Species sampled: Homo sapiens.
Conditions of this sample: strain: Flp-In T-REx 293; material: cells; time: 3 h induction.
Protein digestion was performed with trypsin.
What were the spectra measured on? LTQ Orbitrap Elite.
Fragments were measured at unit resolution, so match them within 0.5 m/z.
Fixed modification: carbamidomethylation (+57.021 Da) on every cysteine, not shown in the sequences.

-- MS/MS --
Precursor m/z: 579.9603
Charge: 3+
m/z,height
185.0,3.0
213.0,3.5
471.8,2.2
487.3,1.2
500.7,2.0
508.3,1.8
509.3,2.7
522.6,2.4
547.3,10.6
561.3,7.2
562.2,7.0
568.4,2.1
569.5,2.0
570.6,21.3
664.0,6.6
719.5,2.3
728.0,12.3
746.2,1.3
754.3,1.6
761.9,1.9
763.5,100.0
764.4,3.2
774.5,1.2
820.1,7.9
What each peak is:
763.5 y(12)++
728.0 y(11)++
547.3 a(5)+ or y(13)+++
820.1 y(13)++
664.0 y(10)++
213.0 b(2)+
185.0 a(2)+
509.3 y(12)+++
Top hit: VLAQYYTVTDEHHR(+6) (90%)
Mods: a heavy SILAC label on R14
Explained intensity: 71%
Backbone bonds with an ion: 4 of 13
Order taken from the database: Y5-R14